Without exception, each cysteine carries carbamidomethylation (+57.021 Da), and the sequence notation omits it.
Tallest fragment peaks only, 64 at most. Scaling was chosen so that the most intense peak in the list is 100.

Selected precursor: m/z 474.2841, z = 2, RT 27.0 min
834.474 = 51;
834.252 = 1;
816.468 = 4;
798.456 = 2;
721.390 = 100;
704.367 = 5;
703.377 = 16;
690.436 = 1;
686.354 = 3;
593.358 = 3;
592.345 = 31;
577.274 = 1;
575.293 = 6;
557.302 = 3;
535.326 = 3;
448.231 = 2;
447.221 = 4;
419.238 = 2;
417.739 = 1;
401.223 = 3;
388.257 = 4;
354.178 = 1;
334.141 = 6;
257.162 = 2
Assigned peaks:
257.162 y2-H2O+
334.141 internal EGF
388.257 y3+
417.739 y7++
535.326 y4+
592.345 y5+
703.377 y6-H2O+
704.367 y6-NH3+
721.390 y6+
816.468 y7-H2O+
834.474 y7+
Peptide matches:
* LLEGFIQK | 0.99
Mods: none
Calculated mass: 946.5488 Da
Precursor error: +5.1 ppm
Explained intensity: 88%
Bond coverage: 5 of 7
Precursor neutral mass: 946.554 Da
Order not shown by the fragments: I6-K8

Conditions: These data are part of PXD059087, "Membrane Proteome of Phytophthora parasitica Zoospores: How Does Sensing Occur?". organism=Phytophthora nicotianae. Sample details: material: zoospore flagella membrane fraction; time: zoospore stage; medium: V8 liquid medium, then 2% water agar for 7 days, zoospores released in water; extract: membrane-enriched (Mem-PER), SDS-PAGE gel band in-gel tryptic digest. For digestion, trypsin was used. Instrument | timsTOF Pro.